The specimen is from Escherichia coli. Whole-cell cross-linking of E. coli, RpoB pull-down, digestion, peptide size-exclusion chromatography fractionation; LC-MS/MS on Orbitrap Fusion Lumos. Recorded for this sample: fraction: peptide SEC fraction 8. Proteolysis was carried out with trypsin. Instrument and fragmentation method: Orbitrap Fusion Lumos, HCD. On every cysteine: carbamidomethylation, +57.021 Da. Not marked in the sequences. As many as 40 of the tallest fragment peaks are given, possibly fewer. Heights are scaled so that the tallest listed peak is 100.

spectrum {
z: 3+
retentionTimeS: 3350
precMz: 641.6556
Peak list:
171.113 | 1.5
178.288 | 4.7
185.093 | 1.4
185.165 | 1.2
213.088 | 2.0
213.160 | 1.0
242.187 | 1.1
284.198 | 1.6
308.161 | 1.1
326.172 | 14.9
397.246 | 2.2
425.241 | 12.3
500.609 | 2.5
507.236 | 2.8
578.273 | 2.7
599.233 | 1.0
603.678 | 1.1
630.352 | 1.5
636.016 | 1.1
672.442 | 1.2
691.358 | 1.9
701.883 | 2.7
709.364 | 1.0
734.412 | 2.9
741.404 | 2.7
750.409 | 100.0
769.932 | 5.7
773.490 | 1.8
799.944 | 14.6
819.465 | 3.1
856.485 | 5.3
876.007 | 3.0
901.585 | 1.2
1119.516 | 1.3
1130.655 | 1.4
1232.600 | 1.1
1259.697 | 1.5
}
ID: VFMQPASE(+14.02)GTGIIAGGAM(+15.99)R
Chance of being right: 35%
Identified fragments: 507.236 -> y5; 578.273 -> y6; 691.358 -> y7; 1119.516 -> b11; 1232.600 -> b12; 709.364 -> y15(2+)